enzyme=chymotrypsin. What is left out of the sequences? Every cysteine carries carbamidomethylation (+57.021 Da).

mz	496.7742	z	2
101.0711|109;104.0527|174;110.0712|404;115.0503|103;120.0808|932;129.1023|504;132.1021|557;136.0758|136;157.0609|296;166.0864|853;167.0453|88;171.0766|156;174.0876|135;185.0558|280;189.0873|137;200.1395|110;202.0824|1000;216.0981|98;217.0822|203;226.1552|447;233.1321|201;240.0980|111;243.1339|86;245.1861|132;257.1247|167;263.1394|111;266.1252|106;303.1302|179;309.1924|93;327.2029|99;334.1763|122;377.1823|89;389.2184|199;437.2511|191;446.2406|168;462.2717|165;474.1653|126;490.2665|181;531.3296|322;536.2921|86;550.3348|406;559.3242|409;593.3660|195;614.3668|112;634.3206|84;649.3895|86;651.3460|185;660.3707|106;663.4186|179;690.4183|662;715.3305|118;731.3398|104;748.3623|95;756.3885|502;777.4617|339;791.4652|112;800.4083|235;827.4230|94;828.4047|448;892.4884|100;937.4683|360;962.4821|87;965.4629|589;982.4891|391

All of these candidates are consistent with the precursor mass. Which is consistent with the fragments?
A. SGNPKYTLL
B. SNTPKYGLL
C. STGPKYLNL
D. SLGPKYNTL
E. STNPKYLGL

SNTPKYGLL, option B. Totals of matched b and y ions: 3 for A, 8 for B, 3 for C, 1 for D and 5 for E.

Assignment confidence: 99%
Identified fragments: y1 (132.1021); imm(Y) (136.0758); a2 (174.0876); b2-NH3 (185.0558); b2 (202.0824); y2 (245.1861); b3 (303.1302); internal-TPK-H2O (309.1924); internal-TPK (327.2029); internal-YGL (334.1763); internal-PKY (389.2184); internal-PKYG (446.2406); internal-KYGL (462.2717); internal-TPKY (490.2665); internal-PKYGL (559.3242); y5 (593.3660); y6 (690.4183); b7-NH3 (731.3398); b7 (748.3623); y7 (791.4652)